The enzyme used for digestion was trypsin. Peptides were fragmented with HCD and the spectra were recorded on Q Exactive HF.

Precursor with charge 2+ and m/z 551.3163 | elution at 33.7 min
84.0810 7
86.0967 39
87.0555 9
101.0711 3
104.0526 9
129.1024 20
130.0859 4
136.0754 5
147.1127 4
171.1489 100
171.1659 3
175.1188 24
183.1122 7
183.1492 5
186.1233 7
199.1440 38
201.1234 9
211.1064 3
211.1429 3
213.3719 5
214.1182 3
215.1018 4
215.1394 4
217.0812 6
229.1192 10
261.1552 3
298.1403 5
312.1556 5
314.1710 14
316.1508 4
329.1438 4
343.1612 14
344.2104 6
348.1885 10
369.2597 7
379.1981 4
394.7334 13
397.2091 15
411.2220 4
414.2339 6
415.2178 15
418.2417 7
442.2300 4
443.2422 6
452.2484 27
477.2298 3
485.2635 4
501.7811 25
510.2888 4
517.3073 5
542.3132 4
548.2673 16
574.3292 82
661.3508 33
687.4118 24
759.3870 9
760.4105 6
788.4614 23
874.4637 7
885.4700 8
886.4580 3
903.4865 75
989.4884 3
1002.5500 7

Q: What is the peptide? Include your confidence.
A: VVDTIGVKDR
Confidence: 99%
Other possibilities: none close

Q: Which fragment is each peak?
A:
| m/z | ion |
|---|---|
| 84.0810 | imm K-NH3 |
| 86.0967 | imm L/I |
| 171.1489 | a2 |
| 175.1188 | y1 |
| 199.1440 | b2 |
| 215.1018 | int VD |
| 215.1394 | int TI |
| 217.0812 | int DT |
| 298.1403 | int VDT-H2O |
| 314.1710 | b3 |
| 316.1508 | int VDT |
| 344.2104 | y6^2 |
| 394.7334 | y7^2 |
| 397.2091 | b4-H2O |
| 415.2178 | b4 |
| 418.2417 | y3 |
| 443.2422 | y8-H2O^2 |
| 452.2484 | y8^2 |
| 501.7811 | y9^2 |
| 510.2888 | b5-H2O |
| 517.3073 | y4 |
| 542.3132 | prec-H2O^2 |
| 574.3292 | y5 |
| 687.4118 | y6 |
| 788.4614 | y7 |
| 885.4700 | y8-H2O |
| 886.4580 | y8-NH3 |
| 903.4865 | y8 |
| 1002.5500 | y9 |

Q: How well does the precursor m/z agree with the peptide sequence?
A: Calculated m/z 551.3168 implies an error of -0.8 ppm.

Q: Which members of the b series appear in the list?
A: b2, b3 and b4.

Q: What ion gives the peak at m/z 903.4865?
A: The annotation at m/z 903.4865 is y8, which stands for the last 8 residues (DTIGVKDR), charge 1+.